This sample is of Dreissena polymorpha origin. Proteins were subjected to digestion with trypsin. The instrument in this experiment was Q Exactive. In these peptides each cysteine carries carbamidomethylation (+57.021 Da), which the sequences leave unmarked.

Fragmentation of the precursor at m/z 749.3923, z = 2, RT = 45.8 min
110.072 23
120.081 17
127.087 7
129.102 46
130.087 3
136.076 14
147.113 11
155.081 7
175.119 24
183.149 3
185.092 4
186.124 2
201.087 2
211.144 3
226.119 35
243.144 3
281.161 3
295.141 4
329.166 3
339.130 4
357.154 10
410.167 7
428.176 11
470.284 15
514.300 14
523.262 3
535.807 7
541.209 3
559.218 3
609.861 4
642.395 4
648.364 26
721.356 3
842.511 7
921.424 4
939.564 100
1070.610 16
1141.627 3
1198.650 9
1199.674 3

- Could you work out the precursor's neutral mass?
  1496.770 Da = 2 × (m/z − 1.00728).

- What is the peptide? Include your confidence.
  DSPGAMPSIKPIER
Match confidence: 99%

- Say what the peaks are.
  127.087 [internal-PG-28]; 155.081 [internal-PG]; 175.119 [y1]; 183.149 [internal-PI-28]; 185.092 [internal-SP]; 211.144 [internal-PI]; 226.119 [internal-PGA]; 339.130 [b4-18]; 410.167 [b5-18]; 428.176 [b5]; 470.284 [y8^2]; 514.300 [y4]; 535.807 [y9^2]; 541.209 [b6-18]; 559.218 [b6]; 642.395 [y5]; 648.364 [y12^2]; 842.511 [y7]; 939.564 [y8]; 1070.610 [y9]; 1141.627 [y10]; 1198.650 [y11]